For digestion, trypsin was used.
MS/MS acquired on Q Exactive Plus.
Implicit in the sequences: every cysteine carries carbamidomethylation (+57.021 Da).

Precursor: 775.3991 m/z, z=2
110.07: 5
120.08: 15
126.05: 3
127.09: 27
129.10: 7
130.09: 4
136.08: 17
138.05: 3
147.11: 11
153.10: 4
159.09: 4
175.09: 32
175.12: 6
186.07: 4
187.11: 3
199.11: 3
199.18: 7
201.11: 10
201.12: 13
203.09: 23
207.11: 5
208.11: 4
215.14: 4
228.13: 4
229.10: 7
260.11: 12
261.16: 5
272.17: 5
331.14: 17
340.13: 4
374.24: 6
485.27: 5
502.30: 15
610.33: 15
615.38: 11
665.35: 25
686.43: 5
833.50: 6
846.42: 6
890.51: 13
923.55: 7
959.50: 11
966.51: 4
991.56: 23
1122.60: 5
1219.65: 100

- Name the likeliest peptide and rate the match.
  1) AMQPMTGFAIQLNK (prob. 0.99)

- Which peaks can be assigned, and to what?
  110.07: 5 unassigned
120.08: 15 imm F
126.05: 3 unassigned
127.09: 27 unassigned
129.10: 7 y(1)-H2O
130.09: 4 y(1)-NH3
136.08: 17 unassigned
138.05: 3 unassigned
147.11: 11 y(1)
153.10: 4 unassigned
159.09: 4 unassigned
175.09: 32 a(2)
175.12: 6 unassigned
186.07: 4 unassigned
187.11: 3 unassigned
199.11: 3 unassigned
199.18: 7 unassigned
201.11: 10 int(PM-CO)
201.12: 13 unassigned
203.09: 23 b(2)
207.11: 5 unassigned
208.11: 4 unassigned
215.14: 4 unassigned
228.13: 4 int(LN)
229.10: 7 int(PM)
260.11: 12 int(MQ)
261.16: 5 y(2)
272.17: 5 unassigned
331.14: 17 b(3)
340.13: 4 unassigned
374.24: 6 y(3)
485.27: 5 y(4)-NH3
502.30: 15 y(4)
610.33: 15 y(11)^2+
615.38: 11 y(5)
665.35: 25 y(12)-H2O^2+
686.43: 5 y(6)
833.50: 6 y(7)
846.42: 6 unassigned
890.51: 13 y(8)
923.55: 7 unassigned
959.50: 11 unassigned
966.51: 4 unassigned
991.56: 23 y(9)
1122.60: 5 y(10)
1219.65: 100 y(11)

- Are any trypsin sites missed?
  No site was missed.

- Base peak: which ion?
  m/z 1219.65 is labelled y(11), which refers to the last 11 residues (PMTGFAIQLNK), charge 1+.